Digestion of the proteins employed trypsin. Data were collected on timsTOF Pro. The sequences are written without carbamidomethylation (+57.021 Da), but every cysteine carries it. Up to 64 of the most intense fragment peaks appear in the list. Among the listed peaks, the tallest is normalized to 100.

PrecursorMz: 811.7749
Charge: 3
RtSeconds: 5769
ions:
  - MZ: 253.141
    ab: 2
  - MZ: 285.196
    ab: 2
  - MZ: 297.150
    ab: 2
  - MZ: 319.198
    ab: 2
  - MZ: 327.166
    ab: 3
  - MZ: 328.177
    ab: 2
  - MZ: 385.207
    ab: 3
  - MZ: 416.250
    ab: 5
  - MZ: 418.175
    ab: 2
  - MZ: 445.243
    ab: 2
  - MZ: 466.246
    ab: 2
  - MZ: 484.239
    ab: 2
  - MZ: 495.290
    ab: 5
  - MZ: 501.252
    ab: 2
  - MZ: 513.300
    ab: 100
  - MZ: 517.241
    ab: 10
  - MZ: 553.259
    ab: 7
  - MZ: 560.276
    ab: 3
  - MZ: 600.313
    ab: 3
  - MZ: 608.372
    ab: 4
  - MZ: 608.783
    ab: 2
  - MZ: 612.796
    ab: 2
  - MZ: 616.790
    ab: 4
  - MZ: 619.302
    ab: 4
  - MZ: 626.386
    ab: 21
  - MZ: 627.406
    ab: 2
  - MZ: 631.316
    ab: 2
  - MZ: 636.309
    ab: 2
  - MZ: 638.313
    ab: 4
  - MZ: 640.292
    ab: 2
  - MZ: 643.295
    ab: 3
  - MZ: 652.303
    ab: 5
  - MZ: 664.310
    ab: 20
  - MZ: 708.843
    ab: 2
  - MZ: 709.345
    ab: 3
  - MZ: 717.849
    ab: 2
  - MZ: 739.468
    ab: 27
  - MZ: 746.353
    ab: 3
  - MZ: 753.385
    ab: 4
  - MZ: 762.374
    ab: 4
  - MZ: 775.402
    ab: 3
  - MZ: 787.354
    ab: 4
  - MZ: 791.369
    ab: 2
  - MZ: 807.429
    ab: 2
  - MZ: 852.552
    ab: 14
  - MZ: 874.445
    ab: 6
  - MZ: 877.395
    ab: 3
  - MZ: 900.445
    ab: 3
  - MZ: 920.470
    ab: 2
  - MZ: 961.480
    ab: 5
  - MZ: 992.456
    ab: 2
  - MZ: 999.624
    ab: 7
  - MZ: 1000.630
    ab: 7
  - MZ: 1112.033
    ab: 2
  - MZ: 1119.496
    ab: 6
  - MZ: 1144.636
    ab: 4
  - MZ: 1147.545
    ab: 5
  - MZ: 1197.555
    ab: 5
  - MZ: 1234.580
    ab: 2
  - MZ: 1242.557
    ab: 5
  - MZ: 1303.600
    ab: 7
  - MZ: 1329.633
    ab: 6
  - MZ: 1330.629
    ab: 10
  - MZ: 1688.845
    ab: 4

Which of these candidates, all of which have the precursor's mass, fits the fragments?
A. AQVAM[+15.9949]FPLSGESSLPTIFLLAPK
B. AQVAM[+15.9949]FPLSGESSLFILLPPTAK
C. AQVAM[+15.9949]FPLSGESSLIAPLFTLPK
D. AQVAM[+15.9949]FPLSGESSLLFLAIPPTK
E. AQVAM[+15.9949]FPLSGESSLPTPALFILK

Candidate B: AQVAM[+15.9949]FPLSGESSLFILLPPTAK. b and y ions matched to peaks: 7 for A, 13 for B, 7 for C, 9 for D and 7 for E.

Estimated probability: 0.99
Annotated peaks: 319.198 y3, 416.250 y4, 445.243 internal FPLS, 484.239 internal PLSGE, 495.290 y5-H2O, 513.300 y5, 517.241 b5, 600.313 b6-CH4SO, 608.372 y6-H2O, 626.386 y6, 664.310 b6, 739.468 y7, 852.552 y8, 874.445 b8, 961.480 b9, 999.624 y9, 1000.630 y9 iso1, 1147.545 b11, 1234.580 b12, 1303.600 b13-H2O